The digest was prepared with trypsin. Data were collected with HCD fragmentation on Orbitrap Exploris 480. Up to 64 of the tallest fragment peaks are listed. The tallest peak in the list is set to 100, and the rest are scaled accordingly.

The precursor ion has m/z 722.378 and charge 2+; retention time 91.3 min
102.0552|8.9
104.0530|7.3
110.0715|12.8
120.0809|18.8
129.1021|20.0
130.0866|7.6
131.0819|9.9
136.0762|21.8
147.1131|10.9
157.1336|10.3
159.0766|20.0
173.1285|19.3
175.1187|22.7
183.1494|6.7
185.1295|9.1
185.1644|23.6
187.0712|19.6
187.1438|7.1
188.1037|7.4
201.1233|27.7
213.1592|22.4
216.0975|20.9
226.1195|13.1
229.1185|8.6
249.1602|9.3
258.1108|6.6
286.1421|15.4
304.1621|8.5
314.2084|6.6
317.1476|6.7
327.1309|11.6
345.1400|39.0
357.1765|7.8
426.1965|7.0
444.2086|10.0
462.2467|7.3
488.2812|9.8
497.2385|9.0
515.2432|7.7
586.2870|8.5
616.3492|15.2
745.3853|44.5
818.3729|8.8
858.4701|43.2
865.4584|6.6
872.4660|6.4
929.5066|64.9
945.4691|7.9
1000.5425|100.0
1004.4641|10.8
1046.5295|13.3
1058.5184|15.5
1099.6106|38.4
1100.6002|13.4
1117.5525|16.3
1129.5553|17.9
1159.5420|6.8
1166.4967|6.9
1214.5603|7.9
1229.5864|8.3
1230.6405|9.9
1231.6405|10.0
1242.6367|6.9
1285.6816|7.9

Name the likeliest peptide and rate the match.
  SAGEVAALEQAIER	0.99

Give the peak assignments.
- 102.06: imm. E
- 131.08: a2
- 157.13: int(AL-CO)
- 159.08: b2
- 175.12: y1
- 185.13: int(AL)
- 187.07: int(GE)
- 188.10: a3
- 201.12: int(EV-CO)
- 216.10: b3
- 229.12: int(EV)
- 258.11: int(EQ)
- 286.14: int(GEV)
- 304.16: y2
- 317.15: a4
- 327.13: b4-H2O
- 345.14: b4
- 357.18: int(AGEV)
- 426.20: b5-H2O
- 444.21: b5
- 488.28: y4
- 497.24: b6-H2O
- 515.24: b6
- 586.29: b7
- 616.35: y5
- 745.39: y6
- 858.47: y7
- 929.51: y8
- 1000.54: y9
- 1099.61: y10
- 1285.68: y12